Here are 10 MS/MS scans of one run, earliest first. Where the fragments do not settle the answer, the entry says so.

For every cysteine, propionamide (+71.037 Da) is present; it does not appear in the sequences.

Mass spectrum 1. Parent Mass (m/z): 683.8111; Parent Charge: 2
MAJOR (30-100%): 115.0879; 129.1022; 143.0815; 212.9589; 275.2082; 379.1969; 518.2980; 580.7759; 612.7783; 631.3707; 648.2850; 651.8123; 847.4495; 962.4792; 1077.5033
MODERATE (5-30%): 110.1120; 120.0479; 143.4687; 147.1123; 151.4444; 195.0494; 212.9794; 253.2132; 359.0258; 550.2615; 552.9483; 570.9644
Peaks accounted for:
  147.1123 y1 +K
  275.2082 y2 +K
  518.2980 y5 +AGD
  631.3707 y6 +I
  847.4495 y8 +SE
  962.4792 y9 +D
  1077.5033 y10 +D
  612.7783 y11++ +M(ox)
  648.2850 y12++ +A
  143.0815 b2 +AA
  129.1022 y1-H2O
  580.7759 y11-CH4SO++
  115.0879 a2
  651.8123 prec-CH4SO++
Best candidate: AAM(ox)DDSEIAGDKK - 99%
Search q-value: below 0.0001

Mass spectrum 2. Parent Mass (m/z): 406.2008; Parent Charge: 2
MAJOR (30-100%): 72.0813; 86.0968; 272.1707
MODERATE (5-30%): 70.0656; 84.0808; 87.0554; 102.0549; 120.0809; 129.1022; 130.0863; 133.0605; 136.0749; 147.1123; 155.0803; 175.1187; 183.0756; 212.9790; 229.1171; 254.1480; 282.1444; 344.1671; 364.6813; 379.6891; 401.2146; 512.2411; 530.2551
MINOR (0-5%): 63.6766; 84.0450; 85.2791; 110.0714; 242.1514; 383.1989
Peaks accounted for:
  175.1187 y1 +R
  272.1707 y2 +P
  401.2146 y3 +E
  530.2551 y4 +E
  183.0756 b2 +(pyro)-QA
  282.1444 b3 +V
  383.1989 y3-H2O
  512.2411 y4-H2O
  84.0450 a1
  155.0803 a2
  254.1480 a3
  229.1171 internal-VE
  70.0656 imm(P)
  72.0813 imm(V)
  102.0549 imm(E)
Best candidate: (pyro)-QAVEEPR - 99%
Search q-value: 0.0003

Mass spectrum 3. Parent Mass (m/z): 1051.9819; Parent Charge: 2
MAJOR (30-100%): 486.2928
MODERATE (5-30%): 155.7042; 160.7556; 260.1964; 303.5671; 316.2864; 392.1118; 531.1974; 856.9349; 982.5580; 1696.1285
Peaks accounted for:
  260.1964 y2 +LK
  486.2928 y4 +PE
  982.5580 y10
  392.1118 b3 +M(ox)ED
Best candidate: M(ox)EDPDQGSASSPASAAVPELK - 60%

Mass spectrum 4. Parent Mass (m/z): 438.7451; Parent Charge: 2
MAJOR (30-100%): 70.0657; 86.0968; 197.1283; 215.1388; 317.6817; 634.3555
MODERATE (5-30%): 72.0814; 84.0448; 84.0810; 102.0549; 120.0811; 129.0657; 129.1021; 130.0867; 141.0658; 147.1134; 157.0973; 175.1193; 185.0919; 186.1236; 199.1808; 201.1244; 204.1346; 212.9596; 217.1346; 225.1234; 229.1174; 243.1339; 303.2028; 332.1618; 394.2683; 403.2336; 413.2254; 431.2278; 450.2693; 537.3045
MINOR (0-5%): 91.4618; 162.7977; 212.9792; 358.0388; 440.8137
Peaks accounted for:
  147.1134 y1 +K
  204.1346 y2 +G
  303.2028 y3 +V
  450.2693 y4 +F
  537.3045 y5 +S
  634.3555 y6 +P
  317.6817 y6++
  243.1339 b2 +EL
  129.1021 y1-H2O
  130.0867 y1-NH3
  186.1236 y2-H2O
  225.1234 b2-H2O
  102.0549 a1
  215.1388 a2
  157.0973 internal-VG
  185.0919 internal-PS
  332.1618 internal-PSF
  431.2278 internal-PSFV
  70.0657 imm(P)
  72.0814 imm(V)
  84.0448 imm(E-H2O)
  84.0810 imm(K-NH3)
  86.0968 imm(L/I)
  120.0811 imm(F)
Best candidate: ELPSFVGK - 99%
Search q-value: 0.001

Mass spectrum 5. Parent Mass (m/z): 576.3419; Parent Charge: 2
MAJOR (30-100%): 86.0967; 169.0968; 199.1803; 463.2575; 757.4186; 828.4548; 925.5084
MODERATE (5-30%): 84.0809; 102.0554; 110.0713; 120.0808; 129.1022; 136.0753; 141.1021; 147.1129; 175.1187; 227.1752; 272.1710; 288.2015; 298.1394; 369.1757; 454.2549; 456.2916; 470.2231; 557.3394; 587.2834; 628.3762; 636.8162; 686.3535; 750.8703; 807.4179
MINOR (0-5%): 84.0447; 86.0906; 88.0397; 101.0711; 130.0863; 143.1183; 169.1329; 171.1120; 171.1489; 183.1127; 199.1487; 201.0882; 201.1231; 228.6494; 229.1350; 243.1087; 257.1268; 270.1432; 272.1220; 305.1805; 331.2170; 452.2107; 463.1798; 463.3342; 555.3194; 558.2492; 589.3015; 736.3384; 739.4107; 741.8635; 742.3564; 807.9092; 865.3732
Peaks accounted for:
  175.1187 y1 +R
  456.2916 y4 +PLA
  557.3394 y5 +T
  628.3762 y6 +A
  757.4186 y7 +E
  828.4548 y8 +A
  925.5084 y9 +P
  463.2575 y9++
  227.1752 b2 +LL
  739.4107 y7-H2O
  454.2549 y9-H2O++
  199.1803 a2
  141.1021 internal-PA-CO
  169.0968 internal-PA
  201.0882 internal-AE
  270.1432 internal-ATP
  272.1220 internal-AEA
  298.1394 internal-PAE
  369.1757 internal-PAEA
  470.2231 internal-PAEAT
  84.0447 imm(E-H2O)
  86.0967 imm(L/I)
  102.0554 imm(E)
Best candidate: LLPAEATPLAR - 99%
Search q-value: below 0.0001

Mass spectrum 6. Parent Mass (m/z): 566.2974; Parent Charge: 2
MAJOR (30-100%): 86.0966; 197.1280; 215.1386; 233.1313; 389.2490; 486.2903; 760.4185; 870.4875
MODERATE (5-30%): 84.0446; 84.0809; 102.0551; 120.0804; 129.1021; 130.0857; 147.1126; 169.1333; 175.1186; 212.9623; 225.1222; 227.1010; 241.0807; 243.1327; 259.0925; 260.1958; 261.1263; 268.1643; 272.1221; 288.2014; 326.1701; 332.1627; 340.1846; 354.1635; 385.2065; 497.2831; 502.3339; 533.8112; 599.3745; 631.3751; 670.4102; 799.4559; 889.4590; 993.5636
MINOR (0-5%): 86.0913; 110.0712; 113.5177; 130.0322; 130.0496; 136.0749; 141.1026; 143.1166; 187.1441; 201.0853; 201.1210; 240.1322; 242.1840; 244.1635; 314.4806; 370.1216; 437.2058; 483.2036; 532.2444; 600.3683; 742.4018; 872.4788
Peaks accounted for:
  175.1186 y1 +R
  288.2014 y2 +L
  389.2490 y3 +T
  502.3339 y4 +I
  631.3751 y5 +E
  760.4185 y6 +E
  889.4590 y7 +E
  243.1327 b2 +EL
  742.4018 y6-H2O
  225.1222 b2-H2O
  354.1635 b3-H2O
  483.2036 b4-H2O
  102.0551 a1
  215.1386 a2
  84.0446 imm(E-H2O)
  86.0966 imm(L/I)
Best candidate: ELEEEITLR - 99%
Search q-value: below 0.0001
Another precursor seems to contribute: M(ox)IAEAIPELK [z=2] - y1 147.1126, y2 260.1958, b2 261.1263, b3 332.1627, y4 486.2903, b5 532.2444, y5 599.3745, y6 670.4102, y7 799.4559, y8 870.4875

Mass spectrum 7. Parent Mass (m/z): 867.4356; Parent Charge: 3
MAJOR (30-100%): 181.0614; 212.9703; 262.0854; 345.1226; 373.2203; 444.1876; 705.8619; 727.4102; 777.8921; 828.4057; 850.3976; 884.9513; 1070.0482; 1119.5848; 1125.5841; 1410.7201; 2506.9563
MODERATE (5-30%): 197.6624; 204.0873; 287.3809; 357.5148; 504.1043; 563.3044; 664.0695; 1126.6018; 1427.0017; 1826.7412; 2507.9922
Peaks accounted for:
  373.2203 y3 +PTR
  727.4102 y6 +PEK
  1125.5841 y10
  563.3044 y10++
  1410.7201 y13 +PTS
  705.8619 y13++
  777.8921 y15++ +GS
  828.4057 y16++ +T
  884.9513 y17++ +L
  1070.0482 y20++ +EQL
  1119.5848 y21++ +V
  262.0854 b2 +NM(ox)
  345.1226 b3-H2O
  444.1876 b4-H2O
Best candidate: NM(ox)TVEQLLTGSPTSPTAEPEKPTR - 90%
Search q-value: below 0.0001

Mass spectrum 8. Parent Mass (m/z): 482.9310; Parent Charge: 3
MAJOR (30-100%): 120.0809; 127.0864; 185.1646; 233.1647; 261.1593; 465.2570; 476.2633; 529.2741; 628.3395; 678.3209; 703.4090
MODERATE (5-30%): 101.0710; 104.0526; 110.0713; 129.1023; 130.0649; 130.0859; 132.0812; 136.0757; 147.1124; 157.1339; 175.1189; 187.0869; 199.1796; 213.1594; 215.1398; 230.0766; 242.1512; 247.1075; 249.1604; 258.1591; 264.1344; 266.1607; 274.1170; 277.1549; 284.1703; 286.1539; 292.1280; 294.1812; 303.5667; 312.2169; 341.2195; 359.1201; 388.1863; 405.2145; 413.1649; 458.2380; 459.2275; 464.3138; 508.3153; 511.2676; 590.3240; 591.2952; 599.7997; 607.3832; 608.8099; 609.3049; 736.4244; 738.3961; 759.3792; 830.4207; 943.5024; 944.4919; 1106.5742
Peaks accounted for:
  147.1124 y1 +K
  284.1703 y2 +H
  458.2380 y4 +SS
  529.2741 y5 +A
  628.3395 y6 +V
  759.3792 y7 +M
  830.4207 y8 +A
  943.5024 y9 +L
  1106.5742 y10 +Y
  213.1594 b2 +VI
  341.2195 b3 +Q
  129.1023 y1-H2O
  130.0859 y1-NH3
  266.1607 y2-H2O
  511.2676 y5-H2O
  608.8099 y11-H2O++
  609.3049 y11-NH3++
  185.1646 a2
  405.2145 internal-IQY
  101.0710 imm(Q)
  104.0526 imm(M)
  110.0713 imm(H)
  136.0757 imm(Y)
Best candidate: VIQYLAMVASSHK - 99%
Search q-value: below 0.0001

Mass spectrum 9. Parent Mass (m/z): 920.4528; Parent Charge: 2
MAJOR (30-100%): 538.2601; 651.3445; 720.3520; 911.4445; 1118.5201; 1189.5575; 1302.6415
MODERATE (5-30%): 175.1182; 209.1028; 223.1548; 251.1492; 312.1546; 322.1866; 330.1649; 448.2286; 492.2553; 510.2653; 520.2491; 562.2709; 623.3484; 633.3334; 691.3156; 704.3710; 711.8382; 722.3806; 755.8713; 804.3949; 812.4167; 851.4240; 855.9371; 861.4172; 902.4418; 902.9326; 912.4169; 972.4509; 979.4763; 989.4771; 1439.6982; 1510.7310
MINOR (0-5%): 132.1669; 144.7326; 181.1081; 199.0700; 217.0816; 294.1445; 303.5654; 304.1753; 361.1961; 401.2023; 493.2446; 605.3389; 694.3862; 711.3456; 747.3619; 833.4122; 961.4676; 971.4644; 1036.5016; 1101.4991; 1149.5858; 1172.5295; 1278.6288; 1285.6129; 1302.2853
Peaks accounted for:
  175.1182 y1 +R
  361.1961 y2 +W
  448.2286 y3 +S
  562.2709 y4 +N
  691.3156 y5 +E
  804.3949 y6 +L
  861.4172 y7 +G
  989.4771 y8 +Q
  1118.5201 y9 +E
  1189.5575 y10 +A
  1302.6415 y11 +L
  1439.6982 y12 +H
  720.3520 y12++
  1510.7310 y13 +A
  755.8713 y13++
  812.4167 y14++ +L
  855.9371 y15++ +S
  217.0816 b2 +ES
  330.1649 b3 +L
  401.2023 b4 +A
  538.2601 b5 +H
  651.3445 b6 +L
  722.3806 b7 +A
  851.4240 b8 +E
  979.4763 b9 +Q
  1036.5016 b10 +G
  1149.5858 b11 +L
  1278.6288 b12 +E
  971.4644 y8-H2O
  972.4509 y8-NH3
  1101.4991 y9-NH3
  1172.5295 y10-NH3
  1285.6129 y11-NH3
  711.3456 y12-H2O++
  711.8382 y12-NH3++
  747.3619 y13-NH3++
  199.0700 b2-H2O
  312.1546 b3-H2O
  520.2491 b5-H2O
  633.3334 b6-H2O
  704.3710 b7-H2O
  961.4676 b9-H2O
  510.2653 a5
  623.3484 a6
  694.3862 a7
  911.4445 prec-H2O++
  181.1081 internal-AH-CO
  209.1028 internal-AH
  223.1548 internal-HL-CO
  251.1492 internal-HL
  322.1866 internal-LAH
Best candidate: ESLAHLAEQGLENSWR - 99%
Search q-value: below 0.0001

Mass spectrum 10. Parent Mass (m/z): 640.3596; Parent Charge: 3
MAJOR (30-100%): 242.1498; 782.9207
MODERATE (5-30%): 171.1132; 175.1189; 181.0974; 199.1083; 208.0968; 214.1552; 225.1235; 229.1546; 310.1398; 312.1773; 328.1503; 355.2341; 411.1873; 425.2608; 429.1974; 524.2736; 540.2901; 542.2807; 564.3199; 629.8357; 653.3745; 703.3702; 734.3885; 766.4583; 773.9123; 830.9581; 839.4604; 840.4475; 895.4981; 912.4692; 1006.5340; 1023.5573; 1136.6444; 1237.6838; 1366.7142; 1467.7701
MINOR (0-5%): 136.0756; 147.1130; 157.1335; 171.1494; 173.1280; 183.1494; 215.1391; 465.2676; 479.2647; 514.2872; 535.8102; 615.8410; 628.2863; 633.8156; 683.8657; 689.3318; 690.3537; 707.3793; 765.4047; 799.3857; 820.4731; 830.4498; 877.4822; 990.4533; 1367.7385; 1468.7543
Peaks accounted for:
  175.1189 y1 +R
  312.1773 y2 +H
  425.2608 y3 +L
  540.2901 y4 +D
  653.3745 y5 +L
  766.4583 y6 +L
  895.4981 y7 +E
  1023.5573 y8 +Q
  1136.6444 y9 +L
  1237.6838 y10 +T
  1366.7142 y11 +E
  683.8657 y11++
  1467.7701 y12 +T
  734.3885 y12++
  782.9207 y13++ +P
  839.4604 y14++ +L
  242.1498 b2 +LQ
  355.2341 b3 +L
  877.4822 y7-H2O
  1006.5340 y8-NH3
  773.9123 y13-H2O++
  830.4498 y14-H2O++
  830.9581 y14-NH3++
  225.1235 b2-NH3
  765.4047 b7-H2O
  214.1552 a2
  171.1132 internal-PT-CO
  181.0974 internal-PT-H2O
  199.1083 internal-PT
  215.1391 internal-TL
  310.1398 internal-PTE-H2O
  328.1503 internal-PTE
  429.1974 internal-PTET
  542.2807 internal-PTETL
Best candidate: LQLPTETLQELLDLHR - 99%
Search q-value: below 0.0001

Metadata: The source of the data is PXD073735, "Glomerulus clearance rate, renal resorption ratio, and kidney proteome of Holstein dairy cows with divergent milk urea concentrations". In terms of species, the sample is from Bos taurus. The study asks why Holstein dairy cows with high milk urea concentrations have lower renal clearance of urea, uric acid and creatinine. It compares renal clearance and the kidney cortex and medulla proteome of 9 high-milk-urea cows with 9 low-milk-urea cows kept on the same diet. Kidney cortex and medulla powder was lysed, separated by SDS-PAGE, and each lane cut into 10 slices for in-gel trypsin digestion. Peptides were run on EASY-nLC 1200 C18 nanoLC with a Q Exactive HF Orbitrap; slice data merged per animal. Sample conditions: strain: German Holstein; material: kidney cortex and medulla; medium: total mixed ration, 15% crude protein. Proteins were subjected to digestion with trypsin. Measurements were performed with Q Exactive HF as the instrument.